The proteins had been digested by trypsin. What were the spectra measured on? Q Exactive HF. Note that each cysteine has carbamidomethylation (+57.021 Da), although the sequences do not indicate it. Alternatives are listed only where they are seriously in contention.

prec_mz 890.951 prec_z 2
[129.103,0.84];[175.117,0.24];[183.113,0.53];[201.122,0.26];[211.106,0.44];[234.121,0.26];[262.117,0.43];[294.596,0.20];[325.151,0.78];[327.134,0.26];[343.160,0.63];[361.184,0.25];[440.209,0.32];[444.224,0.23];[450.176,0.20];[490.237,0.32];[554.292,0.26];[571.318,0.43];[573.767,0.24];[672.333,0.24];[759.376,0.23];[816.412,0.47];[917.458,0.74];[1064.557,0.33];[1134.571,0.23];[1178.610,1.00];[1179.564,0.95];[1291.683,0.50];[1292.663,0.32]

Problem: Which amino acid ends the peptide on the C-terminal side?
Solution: Arginine, symbol R.

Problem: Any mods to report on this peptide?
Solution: Modifications to report: none.

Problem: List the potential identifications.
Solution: EVNFINFTGSTPIGER
Probability correct: 0.99

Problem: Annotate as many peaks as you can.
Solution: 175.117 y1 | 201.122 a2 | 211.106 b2-H2O | 234.121 int. NF-CO | 262.117 int. NF | 325.151 b3-H2O | 343.160 b3 | 361.184 y3 | 490.237 b4 | 554.292 y5-NH3 | 571.318 y5 | 816.412 y8 | 917.458 y9 | 1064.557 y10 | 1291.683 y12

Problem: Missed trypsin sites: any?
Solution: None were missed.

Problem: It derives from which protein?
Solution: NADP-dependent glyceraldehyde-3-phosphate dehydrogenase (gapN, A0A0H2UQ00), residues 221 to 236.

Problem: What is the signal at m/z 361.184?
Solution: The peak at m/z 361.184 is the ion y3, which here means the last 3 residues (GER), charge 1+.